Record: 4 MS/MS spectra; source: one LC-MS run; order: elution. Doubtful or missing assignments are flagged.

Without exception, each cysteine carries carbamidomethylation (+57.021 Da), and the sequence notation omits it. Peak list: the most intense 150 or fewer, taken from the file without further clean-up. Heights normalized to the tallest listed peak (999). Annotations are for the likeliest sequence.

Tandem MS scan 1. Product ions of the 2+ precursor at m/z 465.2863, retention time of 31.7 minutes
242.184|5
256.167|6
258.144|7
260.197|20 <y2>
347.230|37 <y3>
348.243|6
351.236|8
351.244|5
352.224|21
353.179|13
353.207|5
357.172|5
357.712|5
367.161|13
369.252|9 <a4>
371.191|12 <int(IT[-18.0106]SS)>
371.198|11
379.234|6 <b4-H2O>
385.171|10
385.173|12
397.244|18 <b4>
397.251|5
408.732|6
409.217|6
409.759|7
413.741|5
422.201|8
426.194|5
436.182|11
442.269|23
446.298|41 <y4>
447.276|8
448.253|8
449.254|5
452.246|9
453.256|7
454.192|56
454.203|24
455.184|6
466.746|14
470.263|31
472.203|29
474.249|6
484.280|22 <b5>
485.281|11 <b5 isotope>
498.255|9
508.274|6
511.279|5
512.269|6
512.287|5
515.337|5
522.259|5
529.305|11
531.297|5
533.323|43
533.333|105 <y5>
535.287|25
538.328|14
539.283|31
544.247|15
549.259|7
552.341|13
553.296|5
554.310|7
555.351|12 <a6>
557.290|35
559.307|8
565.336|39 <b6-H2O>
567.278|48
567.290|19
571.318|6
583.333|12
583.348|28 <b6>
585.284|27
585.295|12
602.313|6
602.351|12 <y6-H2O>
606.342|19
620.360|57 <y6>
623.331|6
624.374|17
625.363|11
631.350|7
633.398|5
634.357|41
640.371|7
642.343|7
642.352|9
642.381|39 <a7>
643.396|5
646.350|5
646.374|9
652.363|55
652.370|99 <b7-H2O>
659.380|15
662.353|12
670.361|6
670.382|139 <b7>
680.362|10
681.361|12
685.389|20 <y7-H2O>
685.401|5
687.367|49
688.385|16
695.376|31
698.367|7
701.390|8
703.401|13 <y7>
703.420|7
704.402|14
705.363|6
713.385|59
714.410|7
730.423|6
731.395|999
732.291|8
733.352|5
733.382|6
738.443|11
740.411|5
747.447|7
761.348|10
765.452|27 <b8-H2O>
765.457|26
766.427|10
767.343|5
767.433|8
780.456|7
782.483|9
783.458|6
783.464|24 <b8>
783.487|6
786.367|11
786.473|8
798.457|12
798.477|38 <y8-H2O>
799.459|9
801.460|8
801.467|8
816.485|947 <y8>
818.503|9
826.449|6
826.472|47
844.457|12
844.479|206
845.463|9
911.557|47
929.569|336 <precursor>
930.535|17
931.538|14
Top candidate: LIT[-18.0106]SSVSLK [85%]
Elemental formula: C42H76N10O13
Precursor error: -1.4 ppm
Backbone bonds with an ion: 8 of 8

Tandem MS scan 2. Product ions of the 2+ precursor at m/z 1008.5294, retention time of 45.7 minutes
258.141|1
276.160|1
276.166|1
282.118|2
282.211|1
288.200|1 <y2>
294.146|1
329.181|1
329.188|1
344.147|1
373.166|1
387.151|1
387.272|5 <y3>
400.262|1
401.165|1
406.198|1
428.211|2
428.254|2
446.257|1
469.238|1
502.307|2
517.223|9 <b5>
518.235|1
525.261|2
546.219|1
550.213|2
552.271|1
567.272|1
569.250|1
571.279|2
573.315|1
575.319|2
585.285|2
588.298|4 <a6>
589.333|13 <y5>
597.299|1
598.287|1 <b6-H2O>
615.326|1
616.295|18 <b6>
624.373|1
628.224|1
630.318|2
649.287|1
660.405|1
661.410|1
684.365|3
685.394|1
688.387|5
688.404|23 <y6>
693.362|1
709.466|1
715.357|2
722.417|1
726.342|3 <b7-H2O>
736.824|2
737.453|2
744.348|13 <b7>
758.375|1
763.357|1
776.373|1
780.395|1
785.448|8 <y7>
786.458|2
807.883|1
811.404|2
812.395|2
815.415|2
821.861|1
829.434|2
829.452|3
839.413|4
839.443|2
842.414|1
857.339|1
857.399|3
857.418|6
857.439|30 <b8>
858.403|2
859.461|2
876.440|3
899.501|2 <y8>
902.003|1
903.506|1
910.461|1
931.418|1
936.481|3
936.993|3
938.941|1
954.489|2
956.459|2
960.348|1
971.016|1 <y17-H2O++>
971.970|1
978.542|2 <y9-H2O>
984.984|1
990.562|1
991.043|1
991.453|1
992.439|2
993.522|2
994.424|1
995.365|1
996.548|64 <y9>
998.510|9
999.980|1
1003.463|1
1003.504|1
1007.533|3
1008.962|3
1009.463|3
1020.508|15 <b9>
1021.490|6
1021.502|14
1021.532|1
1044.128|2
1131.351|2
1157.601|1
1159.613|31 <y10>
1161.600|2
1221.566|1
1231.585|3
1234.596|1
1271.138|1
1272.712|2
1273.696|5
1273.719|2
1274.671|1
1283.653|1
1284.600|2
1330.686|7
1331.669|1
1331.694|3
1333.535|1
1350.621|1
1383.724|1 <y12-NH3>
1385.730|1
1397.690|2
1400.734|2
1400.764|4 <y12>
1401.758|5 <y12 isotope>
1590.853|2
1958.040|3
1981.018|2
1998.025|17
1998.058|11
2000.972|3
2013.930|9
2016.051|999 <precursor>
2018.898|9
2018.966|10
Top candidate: GSKDEVQLYPNPVSDVLR [90%]
Elemental formula: C88H142N24O30
Precursor error: +5.9 ppm
Backbone bonds with an ion: 11 of 17
Peptide ends: one end was not made by the enzyme

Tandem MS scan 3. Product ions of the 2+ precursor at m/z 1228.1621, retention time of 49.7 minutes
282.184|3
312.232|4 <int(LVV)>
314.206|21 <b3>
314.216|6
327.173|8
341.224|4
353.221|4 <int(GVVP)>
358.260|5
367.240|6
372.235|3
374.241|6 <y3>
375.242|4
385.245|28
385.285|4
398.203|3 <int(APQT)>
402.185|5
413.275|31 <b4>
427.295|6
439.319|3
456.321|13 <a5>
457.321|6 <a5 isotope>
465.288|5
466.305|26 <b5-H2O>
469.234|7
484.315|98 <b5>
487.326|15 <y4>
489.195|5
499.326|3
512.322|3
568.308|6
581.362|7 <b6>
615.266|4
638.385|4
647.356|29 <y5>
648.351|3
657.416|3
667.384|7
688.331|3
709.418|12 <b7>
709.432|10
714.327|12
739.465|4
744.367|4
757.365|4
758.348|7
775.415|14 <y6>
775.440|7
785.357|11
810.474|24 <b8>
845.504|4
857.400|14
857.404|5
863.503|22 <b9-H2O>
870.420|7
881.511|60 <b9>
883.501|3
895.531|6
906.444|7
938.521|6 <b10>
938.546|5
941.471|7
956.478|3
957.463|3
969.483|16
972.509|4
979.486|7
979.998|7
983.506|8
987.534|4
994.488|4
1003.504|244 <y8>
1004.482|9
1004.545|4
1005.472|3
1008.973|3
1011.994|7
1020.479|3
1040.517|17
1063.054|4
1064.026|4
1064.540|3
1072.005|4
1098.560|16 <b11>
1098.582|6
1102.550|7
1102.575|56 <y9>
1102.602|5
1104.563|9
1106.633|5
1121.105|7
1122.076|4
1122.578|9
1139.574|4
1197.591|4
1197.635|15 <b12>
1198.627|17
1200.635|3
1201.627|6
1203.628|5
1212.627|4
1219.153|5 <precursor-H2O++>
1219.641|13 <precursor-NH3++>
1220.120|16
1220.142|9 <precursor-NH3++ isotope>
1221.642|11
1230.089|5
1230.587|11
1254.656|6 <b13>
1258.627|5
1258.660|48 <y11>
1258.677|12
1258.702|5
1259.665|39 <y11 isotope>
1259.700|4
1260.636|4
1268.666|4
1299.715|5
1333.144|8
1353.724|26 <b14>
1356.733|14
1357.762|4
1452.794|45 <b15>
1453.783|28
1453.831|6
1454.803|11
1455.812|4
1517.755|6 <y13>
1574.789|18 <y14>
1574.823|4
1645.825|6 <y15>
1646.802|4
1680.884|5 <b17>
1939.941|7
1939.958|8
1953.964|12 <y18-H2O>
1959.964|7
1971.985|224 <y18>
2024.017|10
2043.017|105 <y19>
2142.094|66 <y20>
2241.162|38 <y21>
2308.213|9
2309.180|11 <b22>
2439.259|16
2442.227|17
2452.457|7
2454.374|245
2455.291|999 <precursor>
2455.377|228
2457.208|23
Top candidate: TLVVAPQTAGCVGVVPMQCLQVK [75%]

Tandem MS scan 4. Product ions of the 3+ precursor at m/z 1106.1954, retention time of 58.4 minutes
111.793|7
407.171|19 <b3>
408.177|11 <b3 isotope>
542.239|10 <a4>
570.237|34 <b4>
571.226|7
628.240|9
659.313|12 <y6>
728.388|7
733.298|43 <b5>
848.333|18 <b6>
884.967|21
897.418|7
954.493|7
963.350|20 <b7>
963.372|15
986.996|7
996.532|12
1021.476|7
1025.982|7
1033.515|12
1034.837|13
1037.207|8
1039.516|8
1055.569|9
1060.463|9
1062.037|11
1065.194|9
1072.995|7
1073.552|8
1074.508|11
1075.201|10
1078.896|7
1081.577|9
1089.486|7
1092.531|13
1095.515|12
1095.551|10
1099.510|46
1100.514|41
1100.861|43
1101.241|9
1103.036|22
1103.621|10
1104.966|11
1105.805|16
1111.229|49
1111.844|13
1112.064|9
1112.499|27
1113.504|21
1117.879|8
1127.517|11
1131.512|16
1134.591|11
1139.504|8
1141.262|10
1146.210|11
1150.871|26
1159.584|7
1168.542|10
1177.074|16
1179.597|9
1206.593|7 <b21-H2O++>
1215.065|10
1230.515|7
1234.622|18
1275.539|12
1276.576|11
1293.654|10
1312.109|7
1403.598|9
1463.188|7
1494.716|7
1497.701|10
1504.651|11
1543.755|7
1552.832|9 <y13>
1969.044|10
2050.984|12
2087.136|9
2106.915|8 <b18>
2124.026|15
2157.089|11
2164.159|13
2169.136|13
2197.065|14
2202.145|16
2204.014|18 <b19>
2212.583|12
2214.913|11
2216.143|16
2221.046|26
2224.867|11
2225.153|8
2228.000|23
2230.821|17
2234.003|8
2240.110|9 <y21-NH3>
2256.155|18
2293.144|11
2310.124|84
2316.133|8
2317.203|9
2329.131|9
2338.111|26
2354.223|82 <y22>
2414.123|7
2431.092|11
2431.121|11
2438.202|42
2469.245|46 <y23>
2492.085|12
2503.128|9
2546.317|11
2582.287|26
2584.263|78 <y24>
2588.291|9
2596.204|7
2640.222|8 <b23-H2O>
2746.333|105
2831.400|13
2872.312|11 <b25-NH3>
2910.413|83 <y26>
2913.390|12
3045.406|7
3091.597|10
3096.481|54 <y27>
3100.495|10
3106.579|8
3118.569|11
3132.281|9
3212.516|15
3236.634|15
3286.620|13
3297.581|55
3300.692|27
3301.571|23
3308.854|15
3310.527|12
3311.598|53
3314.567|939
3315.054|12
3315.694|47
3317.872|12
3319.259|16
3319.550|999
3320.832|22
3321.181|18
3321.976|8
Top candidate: GYWYYDN[+0.9840]PSTSLTGGTWRPLLLDACSPKP [85%]
Elemental formula: C152H218N36O46S
Precursor error: +2.9 ppm
Backbone bonds with an ion: 10 of 28

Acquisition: The sample material stems from Chryseobacterium nematophagum. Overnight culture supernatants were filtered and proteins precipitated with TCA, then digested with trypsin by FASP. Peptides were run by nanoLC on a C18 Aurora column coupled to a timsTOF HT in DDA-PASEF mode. Sample details: material: culture supernatant (secreted proteins); genotype: wild type; time: overnight culture; extract: TCA precipitation. Protease for the digest: trypsin. What were the spectra measured on? timsTOF HT.